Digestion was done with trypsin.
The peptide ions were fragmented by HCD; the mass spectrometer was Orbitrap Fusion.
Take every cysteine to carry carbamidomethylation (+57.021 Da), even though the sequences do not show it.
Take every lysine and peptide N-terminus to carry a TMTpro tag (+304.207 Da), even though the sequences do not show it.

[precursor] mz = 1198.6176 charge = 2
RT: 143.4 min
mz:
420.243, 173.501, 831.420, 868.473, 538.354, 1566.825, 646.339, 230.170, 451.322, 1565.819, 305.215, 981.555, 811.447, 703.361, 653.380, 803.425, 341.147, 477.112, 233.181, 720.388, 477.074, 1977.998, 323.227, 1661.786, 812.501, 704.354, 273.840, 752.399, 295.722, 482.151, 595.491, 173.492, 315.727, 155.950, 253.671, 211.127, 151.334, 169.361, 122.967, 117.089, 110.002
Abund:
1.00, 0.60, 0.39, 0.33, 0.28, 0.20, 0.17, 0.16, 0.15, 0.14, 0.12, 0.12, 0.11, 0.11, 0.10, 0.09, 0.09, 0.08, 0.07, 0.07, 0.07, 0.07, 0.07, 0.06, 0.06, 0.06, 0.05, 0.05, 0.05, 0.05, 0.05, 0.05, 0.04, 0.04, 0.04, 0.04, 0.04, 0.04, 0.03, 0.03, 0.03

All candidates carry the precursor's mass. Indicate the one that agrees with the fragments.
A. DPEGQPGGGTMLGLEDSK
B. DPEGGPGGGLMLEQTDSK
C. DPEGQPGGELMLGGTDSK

C - DPEGQPGGELMLGGTDSK. Matching b and y ions: 8 for A, 6 for B and 11 for C.

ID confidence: 99%
Fragment ions: y1 451.322 | y2 538.354 | y3 653.380 | y5 811.447 | y6 868.473 | y7 981.555 | y13 1565.819 | b1 420.243 | b3 646.339 | b4 703.361 | b5 831.420 | a5 803.425 | int(PGGE) 341.147 | cleaved tag 305.215 | y13 isotope 1566.825